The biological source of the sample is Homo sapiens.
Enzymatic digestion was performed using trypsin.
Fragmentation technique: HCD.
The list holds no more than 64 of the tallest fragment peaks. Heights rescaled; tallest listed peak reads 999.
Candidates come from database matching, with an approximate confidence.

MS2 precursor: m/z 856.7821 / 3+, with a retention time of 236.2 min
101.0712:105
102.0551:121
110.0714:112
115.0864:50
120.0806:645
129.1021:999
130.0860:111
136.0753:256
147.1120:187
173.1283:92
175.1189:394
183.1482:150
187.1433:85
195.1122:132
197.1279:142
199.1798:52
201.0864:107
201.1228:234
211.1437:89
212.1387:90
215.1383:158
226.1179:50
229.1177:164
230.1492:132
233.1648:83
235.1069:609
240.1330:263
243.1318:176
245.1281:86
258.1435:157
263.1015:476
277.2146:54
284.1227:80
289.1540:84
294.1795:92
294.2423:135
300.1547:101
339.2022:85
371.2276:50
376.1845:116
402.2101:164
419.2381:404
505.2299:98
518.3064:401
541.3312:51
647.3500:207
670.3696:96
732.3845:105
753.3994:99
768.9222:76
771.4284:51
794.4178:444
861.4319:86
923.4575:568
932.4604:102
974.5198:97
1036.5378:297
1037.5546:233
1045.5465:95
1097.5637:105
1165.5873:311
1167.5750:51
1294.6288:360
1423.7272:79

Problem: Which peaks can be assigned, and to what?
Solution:
ion	m/z
y(1)	175.1189
y(3)	419.2381
y(4)	518.3064
y(5)	647.3500
y(6)	794.4178
y(7)	923.4575
y(8)	1036.5378
y(9)	1165.5873
y(10)	1294.6288
b(2)	263.1015
b(3)	376.1845
b(4)	505.2299
b(6)	732.3845
b(7)	861.4319
b(8)	932.4604
b(9)	1045.5465
y(3)-NH3	402.2101
a(2)	235.1069
int(LT-CO)	187.1433
int(VP)	197.1279
int(EA)	201.0864
int(VE-CO)	201.1228
int(TK-H2O)	212.1387
int(LT)	215.1383
int(VE)	229.1177
int(TK)	230.1492
int(EK-H2O)	240.1330
int(IE)	243.1318
int(PF)	245.1281
int(EK)	258.1435
int(VEA)	300.1547
int(IEK)	371.2276
immonium E	102.0551
immonium F	120.0806

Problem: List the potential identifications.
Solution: N[+0.9840]FIEKVEALTKEELEFEVPFR (confidence 99%)

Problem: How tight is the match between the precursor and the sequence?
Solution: The mass error is +3.3 ppm, as the calculated m/z is 856.7793.